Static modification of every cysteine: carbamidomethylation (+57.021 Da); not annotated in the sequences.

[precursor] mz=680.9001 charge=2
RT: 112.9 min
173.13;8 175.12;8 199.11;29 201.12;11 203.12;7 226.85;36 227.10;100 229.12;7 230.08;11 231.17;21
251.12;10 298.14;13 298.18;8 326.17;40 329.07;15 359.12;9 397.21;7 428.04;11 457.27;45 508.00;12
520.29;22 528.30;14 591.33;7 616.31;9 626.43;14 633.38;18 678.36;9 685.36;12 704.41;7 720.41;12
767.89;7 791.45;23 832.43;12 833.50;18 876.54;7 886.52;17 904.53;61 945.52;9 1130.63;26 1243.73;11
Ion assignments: y2 +VL (231.17), y4 +PE (457.27), y5 +A (528.30), b4 (520.29), b5 +I (633.38), b6 +S (720.41), b7 +L (833.50), b8 +A (904.53), b10 +PE (1130.63), b8-H2O (886.52), a2 (251.12), a8 (876.54), int APE (298.14), int PEV (326.17), int APEV (397.21)
Matches: {"FMKIISLAPEVL": 0.99}
Mods: none
Elemental formula: C65H109N13O16S
Theoretical neutral mass: 1359.7836 Da
Precursor error: +1.5 ppm
Bonds covered: 6 of 11
From protein: Large ribosomal subunit protein uL14 (rplN, P0ADY5)
Residues: 112-123
Organism: Escherichia coli
Precursor neutral mass: 1359.786 Da
Residues the ladder does not order: F1-I4, P9-E10, V11-L12

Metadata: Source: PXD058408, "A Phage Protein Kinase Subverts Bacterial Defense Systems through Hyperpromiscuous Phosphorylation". Sample from Escherichia coli. The sample: material: cells. The protein sample was treated with trypsin for digestion. Dissociation method: HCD.